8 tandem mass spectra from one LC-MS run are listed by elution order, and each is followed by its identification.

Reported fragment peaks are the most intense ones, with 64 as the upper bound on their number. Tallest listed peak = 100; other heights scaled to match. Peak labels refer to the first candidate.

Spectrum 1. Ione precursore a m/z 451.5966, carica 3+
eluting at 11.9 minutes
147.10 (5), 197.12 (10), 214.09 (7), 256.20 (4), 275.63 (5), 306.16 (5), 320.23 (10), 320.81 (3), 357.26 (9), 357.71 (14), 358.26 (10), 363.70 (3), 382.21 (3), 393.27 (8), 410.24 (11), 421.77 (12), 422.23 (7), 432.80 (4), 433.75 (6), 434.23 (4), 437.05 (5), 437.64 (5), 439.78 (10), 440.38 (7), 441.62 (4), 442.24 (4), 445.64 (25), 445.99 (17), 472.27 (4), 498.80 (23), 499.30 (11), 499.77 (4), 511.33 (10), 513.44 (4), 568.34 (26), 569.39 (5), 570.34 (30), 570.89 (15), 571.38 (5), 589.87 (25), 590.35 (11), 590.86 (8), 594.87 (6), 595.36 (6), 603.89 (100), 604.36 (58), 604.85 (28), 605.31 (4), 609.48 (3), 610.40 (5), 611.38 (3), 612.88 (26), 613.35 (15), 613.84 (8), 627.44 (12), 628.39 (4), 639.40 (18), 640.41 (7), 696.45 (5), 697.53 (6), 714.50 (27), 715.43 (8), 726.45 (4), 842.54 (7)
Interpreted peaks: 147.10 [y(1)], 197.12 [b(2)-NH3], 214.09 [b(2)], 320.23 [b(7)++], 357.26 [y(3)], 357.71 [y(6)++], 363.70 [b(8)++], 410.24 [b(4)], 421.77 [y(8)++], 445.64 [precursor-H2O+++], 472.27 [y(9)++], 498.80 [b(10)++], 511.33 [b(5)], 513.44 [y(4)], 568.34 [b(6)], 569.39 [b(6) iso1], 570.34 [y(11)++], 603.89 [b(12)++], 610.40 [y(5)-NH3], 627.44 [y(5)], 628.39 [y(5) iso1], 639.40 [b(7)], 640.41 [b(7) iso1], 696.45 [y(6)-H2O], 714.50 [y(6)], 715.43 [y(6) iso1], 726.45 [b(8)], 842.54 [y(8)]
Candidate sequences:
1. GRPVTGASNRPLK (confidence 0.99)

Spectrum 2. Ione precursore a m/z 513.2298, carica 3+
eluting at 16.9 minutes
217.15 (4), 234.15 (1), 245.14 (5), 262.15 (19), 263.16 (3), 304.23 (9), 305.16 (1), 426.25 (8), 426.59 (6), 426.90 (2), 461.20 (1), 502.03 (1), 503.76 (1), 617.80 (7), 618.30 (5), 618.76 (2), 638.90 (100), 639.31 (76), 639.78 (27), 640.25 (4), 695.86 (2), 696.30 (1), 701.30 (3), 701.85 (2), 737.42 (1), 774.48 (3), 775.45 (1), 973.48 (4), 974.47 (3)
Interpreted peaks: 262.15 [b(2)], 304.23 [y(2)], 426.25 [y(11)+++], 617.80 [b(11)++], 638.90 [y(11)++], 701.30 [b(6)-NH3]
Candidate sequences:
1. FNPEETSKDADER (confidence 0.90)

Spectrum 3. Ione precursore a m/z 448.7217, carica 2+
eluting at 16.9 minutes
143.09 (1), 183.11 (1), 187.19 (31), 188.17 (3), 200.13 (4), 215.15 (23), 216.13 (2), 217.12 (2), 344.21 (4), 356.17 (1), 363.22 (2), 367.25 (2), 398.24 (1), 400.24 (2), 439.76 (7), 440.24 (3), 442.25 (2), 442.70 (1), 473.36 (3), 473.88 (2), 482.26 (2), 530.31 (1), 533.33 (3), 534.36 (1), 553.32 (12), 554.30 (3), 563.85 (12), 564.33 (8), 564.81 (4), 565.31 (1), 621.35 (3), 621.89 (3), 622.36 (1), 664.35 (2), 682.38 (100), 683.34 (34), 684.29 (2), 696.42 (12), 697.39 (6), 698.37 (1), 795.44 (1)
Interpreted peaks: 187.19 [a(2)], 215.15 [b(2)], 344.21 [b(3)], 367.25 [y(3)], 439.76 [precursor-H2O++], 553.32 [y(5)], 554.30 [y(5) iso1], 682.38 [y(6)], 683.34 [y(6) iso1]
Candidate sequences:
1. TLEADGYK (confidence 0.99)

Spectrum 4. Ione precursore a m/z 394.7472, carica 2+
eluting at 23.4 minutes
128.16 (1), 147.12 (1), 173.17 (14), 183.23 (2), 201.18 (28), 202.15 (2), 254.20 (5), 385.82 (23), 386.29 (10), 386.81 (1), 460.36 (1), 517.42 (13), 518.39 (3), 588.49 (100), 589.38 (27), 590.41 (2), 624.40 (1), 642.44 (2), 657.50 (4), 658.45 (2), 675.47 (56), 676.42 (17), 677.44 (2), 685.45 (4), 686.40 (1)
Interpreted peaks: 147.12 [y(1)], 173.17 [a(2)], 183.23 [b(2)-H2O], 201.18 [b(2)], 254.20 [b(3)-H2O], 385.82 [precursor-H2O++], 517.42 [y(5)], 518.39 [y(5) iso1], 588.49 [y(6)], 589.38 [y(6) iso1], 624.40 [b(7)-H2O], 642.44 [b(7)], 657.50 [y(7)-H2O], 675.47 [y(7)], 676.42 [y(7) iso1]
Candidate sequences:
1. ISAGSLLK (confidence 0.99)

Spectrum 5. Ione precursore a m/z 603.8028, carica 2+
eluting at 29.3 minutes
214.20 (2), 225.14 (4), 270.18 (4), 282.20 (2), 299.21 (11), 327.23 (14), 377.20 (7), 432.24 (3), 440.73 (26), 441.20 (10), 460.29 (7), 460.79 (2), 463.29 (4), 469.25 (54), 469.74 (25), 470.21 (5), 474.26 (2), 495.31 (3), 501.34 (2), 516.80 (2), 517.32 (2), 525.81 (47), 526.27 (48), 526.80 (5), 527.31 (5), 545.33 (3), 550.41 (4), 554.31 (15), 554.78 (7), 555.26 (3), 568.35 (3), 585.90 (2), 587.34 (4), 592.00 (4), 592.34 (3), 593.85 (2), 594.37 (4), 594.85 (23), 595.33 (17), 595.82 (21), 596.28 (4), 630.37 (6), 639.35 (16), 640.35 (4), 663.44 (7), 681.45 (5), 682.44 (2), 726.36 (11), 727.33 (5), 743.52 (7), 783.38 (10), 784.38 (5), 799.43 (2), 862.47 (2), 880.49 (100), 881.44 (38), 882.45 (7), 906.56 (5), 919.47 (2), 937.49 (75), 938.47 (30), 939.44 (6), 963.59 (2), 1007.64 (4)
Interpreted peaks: 270.18 [b(3)], 299.21 [a(4)], 327.23 [b(4)], 377.20 [y(3)], 440.73 [y(8)++], 463.29 [b(6)-H2O], 469.25 [y(9)++], 525.81 [y(10)++], 526.27 [y(4)], 550.41 [b(7)-H2O], 554.31 [y(11)++], 568.35 [b(7)], 594.85 [precursor-H2O++], 639.35 [y(5)], 640.35 [y(5) iso1], 663.44 [b(8)-H2O], 681.45 [b(8)], 682.44 [b(8) iso1], 726.36 [y(6)], 727.33 [y(6) iso1], 783.38 [y(7)], 784.38 [y(7) iso1], 862.47 [y(8)-H2O], 880.49 [y(8)], 881.44 [y(8) iso1], 919.47 [y(9)-H2O], 937.49 [y(9)], 938.47 [y(9) iso1]
Candidate sequences:
1. VGIGPGSIC[+45.9877]TTR (confidence 0.90)

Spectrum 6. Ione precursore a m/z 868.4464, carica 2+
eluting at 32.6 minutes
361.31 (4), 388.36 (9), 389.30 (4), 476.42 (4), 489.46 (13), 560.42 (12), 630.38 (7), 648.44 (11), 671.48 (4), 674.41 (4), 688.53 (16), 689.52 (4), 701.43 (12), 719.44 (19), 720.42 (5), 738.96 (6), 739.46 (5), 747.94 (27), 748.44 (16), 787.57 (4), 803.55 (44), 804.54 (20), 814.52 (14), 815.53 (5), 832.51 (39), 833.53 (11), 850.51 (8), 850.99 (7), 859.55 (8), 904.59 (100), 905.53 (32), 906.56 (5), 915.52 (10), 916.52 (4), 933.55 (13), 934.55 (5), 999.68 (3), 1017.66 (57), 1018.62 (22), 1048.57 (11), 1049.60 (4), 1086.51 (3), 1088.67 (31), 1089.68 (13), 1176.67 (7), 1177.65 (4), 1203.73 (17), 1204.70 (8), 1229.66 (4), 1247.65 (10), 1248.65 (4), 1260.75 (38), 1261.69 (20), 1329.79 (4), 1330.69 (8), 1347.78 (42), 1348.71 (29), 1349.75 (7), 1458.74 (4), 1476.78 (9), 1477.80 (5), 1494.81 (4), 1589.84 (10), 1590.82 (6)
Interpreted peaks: 361.31 [a(4)], 388.36 [y(4)], 389.30 [b(4)], 476.42 [b(5)], 489.46 [y(5)], 560.42 [y(6)], 630.38 [b(7)-H2O], 648.44 [b(7)], 671.48 [y(7)-NH3], 674.41 [y(14)++], 688.53 [y(7)], 689.52 [y(7) iso1], 701.43 [b(8)-H2O], 719.44 [b(8)], 720.42 [b(8) iso1], 747.94 [y(15)++], 803.55 [y(8)], 804.54 [y(8) iso1], 814.52 [b(9)-H2O], 832.51 [b(9)], 833.53 [b(9) iso1], 859.55 [precursor-H2O++], 904.59 [y(9)], 905.53 [y(9) iso1], 915.52 [b(10)-H2O], 916.52 [b(10)-H2O iso1], 933.55 [b(10)], 934.55 [b(10) iso1], 999.68 [y(10)-H2O], 1017.66 [y(10)], 1018.62 [y(10) iso1], 1048.57 [b(11)], 1049.60 [b(11) iso1], 1088.67 [y(11)], 1089.68 [y(11) iso1], 1176.67 [b(12)], 1177.65 [b(12) iso1], 1203.73 [y(12)], 1204.70 [y(12) iso1], 1229.66 [b(13)-H2O], 1247.65 [b(13)], 1248.65 [b(13) iso1], 1260.75 [y(13)], 1261.69 [y(13) iso1], 1329.79 [y(14)-H2O], 1347.78 [y(14)], 1458.74 [b(16)-H2O], 1476.78 [b(16)], 1494.81 [y(15)], 1589.84 [b(17)]
Candidate sequences:
1. AGIFSGDALTDQATGALK (confidence 0.99)

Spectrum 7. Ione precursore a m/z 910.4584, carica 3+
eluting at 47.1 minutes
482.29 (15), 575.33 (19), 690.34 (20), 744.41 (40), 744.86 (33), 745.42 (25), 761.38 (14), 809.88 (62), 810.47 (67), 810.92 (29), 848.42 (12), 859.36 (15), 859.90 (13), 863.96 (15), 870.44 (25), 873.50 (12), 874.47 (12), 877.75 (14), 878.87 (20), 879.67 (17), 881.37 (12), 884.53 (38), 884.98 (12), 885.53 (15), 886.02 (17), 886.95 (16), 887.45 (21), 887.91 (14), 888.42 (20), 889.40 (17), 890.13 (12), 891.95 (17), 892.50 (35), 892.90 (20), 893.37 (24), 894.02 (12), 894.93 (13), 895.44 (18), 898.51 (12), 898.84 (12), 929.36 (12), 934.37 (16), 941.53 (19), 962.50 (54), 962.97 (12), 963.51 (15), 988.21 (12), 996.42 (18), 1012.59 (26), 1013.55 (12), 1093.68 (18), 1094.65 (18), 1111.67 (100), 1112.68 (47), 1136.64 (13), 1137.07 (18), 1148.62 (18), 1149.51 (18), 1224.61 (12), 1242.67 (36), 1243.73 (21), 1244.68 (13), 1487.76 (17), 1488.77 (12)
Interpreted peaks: 575.33 [y(6)], 690.34 [y(7)], 744.41 [y(15)++], 761.38 [y(8)], 809.88 [y(16)++], 848.42 [y(9)], 859.36 [y(17)++], 870.44 [b(10)], 884.53 [b(18)++], 887.45 [y(10)-H2O], 894.93 [y(18)++], 941.53 [b(11)], 962.50 [y(11)], 1012.59 [b(12)], 1013.55 [b(12) iso1], 1094.65 [b(13)-NH3], 1111.67 [b(13)], 1112.68 [b(13) iso1], 1148.62 [y(12)], 1242.67 [b(14)], 1243.73 [b(14) iso1], 1487.76 [y(15)], 1488.77 [y(15) iso1]
Candidate sequences:
1. GASGSVLNAIAAVMPELWGGSADLGGSNK (confidence 0.90)

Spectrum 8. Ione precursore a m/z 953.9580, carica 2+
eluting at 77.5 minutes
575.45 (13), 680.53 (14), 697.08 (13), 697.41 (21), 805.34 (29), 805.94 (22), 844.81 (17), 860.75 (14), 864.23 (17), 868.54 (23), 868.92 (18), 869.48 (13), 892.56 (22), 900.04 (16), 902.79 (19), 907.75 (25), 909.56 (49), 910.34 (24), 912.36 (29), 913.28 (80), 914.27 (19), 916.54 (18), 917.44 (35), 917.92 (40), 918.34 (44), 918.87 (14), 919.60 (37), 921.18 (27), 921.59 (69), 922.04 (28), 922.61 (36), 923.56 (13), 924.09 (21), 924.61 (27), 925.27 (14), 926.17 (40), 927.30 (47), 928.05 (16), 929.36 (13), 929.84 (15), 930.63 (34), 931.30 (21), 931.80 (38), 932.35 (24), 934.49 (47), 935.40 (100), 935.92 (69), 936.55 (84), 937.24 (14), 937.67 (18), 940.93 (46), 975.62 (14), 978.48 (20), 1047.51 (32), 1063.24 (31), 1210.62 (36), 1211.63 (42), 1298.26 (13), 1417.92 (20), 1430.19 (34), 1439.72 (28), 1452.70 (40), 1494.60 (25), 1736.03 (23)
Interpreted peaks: 575.45 [y(6)], 680.53 [b(7)-NH3], 697.41 [b(7)], 805.34 [y(8)], 868.54 [y(16)++], 916.54 [y(17)-H2O++ or y(9)-H2O], 934.49 [y(9)], 1047.51 [y(10)], 1210.62 [y(11)], 1736.03 [y(16)]
Candidate sequences:
1. GNPTVEVYLETEDGAQGK (confidence 0.90)

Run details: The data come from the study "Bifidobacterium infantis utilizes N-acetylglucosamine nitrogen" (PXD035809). Species listed for the study: Bifidobacterium longum subsp. infantis and Bifidobacterium longum subsp. infantis ATCC 15697 = JCM 1222 = DSM 20088. The study tests whether Bifidobacterium longum subsp. infantis can use the nitrogen in N-acetylglucosamine (NAG), an amino sugar residue of human milk oligosaccharides, as a nitrogen source. The type strain was grown in modified MRS with complex nitrogen, L-cysteine only, or L-cysteine plus NAG, in triplicate. Some cultures carried 15N-labeled NAG or 15N-labeled L-cysteine so that incorporation into the proteome could be tracked and compared. Experimental condition: strain: ATCC 15697 (UMA 272); material: cells; medium: modified MRS with L-cysteine 0.03% only; time: mid-exponential phase. Proteolytic enzyme: trypsin. Acquisition instrument: Orbitrap Fusion. Fragment m/z values are accurate only to about 0.5.